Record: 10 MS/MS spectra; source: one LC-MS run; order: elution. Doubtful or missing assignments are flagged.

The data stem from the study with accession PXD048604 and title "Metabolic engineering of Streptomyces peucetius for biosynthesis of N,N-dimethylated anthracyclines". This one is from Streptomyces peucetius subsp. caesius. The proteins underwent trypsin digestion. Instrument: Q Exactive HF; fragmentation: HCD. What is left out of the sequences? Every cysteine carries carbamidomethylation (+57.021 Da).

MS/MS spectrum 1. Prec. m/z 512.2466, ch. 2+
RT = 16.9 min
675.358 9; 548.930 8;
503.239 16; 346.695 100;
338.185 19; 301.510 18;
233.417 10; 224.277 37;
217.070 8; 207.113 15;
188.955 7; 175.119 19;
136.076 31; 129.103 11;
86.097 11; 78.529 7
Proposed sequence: none found

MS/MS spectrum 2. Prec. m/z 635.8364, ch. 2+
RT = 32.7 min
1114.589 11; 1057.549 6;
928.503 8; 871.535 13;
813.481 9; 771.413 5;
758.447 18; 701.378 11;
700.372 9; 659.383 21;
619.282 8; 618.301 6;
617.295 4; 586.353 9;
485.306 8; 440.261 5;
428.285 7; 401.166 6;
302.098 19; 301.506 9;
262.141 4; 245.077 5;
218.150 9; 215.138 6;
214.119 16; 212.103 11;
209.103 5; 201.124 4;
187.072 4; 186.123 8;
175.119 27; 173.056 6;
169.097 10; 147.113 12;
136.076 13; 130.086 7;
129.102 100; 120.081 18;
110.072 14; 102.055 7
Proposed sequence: not identified

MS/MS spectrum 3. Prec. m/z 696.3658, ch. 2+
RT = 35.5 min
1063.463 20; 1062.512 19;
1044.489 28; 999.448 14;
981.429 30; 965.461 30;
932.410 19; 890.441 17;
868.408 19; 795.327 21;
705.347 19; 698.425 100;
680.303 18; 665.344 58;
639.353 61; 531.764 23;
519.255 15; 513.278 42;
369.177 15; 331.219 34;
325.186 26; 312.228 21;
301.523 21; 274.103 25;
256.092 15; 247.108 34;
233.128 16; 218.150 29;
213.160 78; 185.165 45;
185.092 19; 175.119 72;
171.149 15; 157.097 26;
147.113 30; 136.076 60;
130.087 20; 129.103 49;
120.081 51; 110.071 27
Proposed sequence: VLVVSVDGGCTGTK
How sure: 90%
Protein match: Substrate-binding domain-containing protein (OGH68_01020, A0ABY6I1M2)
Fragment matches:
* 213.160 = b2
* 129.103 = y1-18
* 185.165 = a2
* 147.113 = y1
* 981.429 = y10
* 312.228 = b3
* 795.327 = y8
* 130.087 = y1-17
* 1063.463 = y11-17
* 680.303 = y7

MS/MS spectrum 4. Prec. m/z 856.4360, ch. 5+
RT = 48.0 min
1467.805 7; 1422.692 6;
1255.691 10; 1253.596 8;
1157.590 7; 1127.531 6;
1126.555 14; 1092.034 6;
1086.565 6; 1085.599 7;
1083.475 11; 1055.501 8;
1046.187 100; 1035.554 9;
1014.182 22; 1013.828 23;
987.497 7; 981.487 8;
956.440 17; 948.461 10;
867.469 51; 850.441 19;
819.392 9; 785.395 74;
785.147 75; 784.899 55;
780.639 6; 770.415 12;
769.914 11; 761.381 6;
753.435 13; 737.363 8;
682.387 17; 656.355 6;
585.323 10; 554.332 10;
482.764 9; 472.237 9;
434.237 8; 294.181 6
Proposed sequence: no reliable match

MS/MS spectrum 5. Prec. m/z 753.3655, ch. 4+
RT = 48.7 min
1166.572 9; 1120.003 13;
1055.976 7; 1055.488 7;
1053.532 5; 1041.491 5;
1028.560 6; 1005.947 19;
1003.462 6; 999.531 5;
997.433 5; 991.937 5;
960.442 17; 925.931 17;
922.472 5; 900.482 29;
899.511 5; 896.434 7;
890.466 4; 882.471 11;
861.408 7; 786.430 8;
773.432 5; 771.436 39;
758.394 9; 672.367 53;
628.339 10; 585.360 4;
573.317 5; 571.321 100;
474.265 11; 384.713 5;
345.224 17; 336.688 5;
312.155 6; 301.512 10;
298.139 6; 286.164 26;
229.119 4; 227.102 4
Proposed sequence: no confident match

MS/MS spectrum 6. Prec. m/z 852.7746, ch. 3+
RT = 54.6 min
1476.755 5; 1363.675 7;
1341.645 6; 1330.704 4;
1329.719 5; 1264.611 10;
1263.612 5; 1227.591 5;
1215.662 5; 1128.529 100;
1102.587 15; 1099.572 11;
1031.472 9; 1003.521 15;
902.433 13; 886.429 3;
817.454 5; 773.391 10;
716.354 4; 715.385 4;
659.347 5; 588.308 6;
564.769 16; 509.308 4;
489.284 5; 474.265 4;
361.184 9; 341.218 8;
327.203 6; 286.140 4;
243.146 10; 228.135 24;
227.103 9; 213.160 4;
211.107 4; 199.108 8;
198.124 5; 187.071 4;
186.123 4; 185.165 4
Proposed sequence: unassigned

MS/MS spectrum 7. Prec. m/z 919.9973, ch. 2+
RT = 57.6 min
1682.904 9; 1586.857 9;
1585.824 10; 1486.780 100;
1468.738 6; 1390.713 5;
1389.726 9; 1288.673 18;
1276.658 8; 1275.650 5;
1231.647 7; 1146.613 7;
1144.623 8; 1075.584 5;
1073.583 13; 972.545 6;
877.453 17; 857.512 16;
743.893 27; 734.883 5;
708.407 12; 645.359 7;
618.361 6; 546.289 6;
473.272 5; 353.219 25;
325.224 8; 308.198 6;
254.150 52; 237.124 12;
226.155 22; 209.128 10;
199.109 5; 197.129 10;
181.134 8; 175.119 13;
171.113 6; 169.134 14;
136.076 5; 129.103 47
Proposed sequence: no reliable match

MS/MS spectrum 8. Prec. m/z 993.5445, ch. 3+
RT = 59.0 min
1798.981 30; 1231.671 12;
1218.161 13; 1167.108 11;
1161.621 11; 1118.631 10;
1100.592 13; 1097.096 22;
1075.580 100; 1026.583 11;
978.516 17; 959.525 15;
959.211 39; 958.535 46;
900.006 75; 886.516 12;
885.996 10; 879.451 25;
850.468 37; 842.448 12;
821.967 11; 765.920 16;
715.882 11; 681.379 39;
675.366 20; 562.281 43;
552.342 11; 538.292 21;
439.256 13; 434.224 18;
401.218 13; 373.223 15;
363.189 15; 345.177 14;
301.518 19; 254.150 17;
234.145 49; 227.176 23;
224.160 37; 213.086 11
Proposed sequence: unidentified

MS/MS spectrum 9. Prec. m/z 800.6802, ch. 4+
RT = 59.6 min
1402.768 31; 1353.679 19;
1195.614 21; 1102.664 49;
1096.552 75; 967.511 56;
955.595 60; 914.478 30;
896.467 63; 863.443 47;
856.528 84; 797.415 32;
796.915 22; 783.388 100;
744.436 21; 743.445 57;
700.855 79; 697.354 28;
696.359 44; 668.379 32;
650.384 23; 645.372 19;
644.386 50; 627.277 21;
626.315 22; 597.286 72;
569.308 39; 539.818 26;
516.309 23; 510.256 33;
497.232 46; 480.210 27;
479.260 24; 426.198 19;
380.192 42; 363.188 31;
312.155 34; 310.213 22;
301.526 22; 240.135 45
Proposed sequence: not identified
Part of the spectrum fits: PVDNAFVIVGAGLAGAK (2+, m/z 799.95): b3 312.155, b4 426.198, b5 497.232, y9 743.445, y10 856.528, y11 955.595, y12 1102.664, y15 1402.768

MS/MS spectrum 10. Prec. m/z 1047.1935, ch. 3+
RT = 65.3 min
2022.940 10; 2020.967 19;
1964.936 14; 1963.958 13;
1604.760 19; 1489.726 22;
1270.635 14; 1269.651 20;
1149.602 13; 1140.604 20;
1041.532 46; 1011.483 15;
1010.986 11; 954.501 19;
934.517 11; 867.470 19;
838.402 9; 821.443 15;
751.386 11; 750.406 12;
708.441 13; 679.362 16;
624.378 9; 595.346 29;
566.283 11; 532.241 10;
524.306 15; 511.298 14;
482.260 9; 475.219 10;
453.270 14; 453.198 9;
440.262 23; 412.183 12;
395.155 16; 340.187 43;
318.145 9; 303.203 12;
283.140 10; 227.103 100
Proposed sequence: no reliable match